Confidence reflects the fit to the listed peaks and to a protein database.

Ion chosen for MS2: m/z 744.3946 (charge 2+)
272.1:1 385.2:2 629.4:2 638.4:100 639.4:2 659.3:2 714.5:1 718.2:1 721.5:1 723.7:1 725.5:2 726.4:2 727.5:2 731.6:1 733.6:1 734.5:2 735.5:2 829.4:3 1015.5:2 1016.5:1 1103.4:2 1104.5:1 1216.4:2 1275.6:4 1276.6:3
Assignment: VIPYWN(+0.98)DTILPR (confidence 0.98)
Modified residues: deamidation on N6 | Theoretical neutral mass: 1486.7820 Da | Precursor mass error: -4.9 ppm | Explained intensity: 87% | Bond coverage: 5 of 11 | Order not fixed by the main ion series: V1-I2, P3-Y4, N6-I9, P11-R12
Ion assignments:
y2 272.1
y3 385.2
y7 829.4
y8 1015.5
y10 1275.6
y10++ 638.4
b5 659.3
b9 1103.4
y10-H2O++ 629.4
parent-H2O++ 735.5
y8 iso1 1016.5
b9 iso1 1104.5
y10 iso1 1276.6

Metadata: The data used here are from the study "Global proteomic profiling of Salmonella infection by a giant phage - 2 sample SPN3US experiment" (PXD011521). The study profiles the proteome of Salmonella enterica serovar Typhimurium cells infected with the giant phage SPN3US. It compares them with an uninfected culture at 20 minutes post infection. Each sample's gel lane was cut into six slices that were analysed separately. The peptides come from proteins digested with trypsin. Analysis was carried out on LTQ Orbitrap Velos. Fragment tolerance: 0.5 m/z.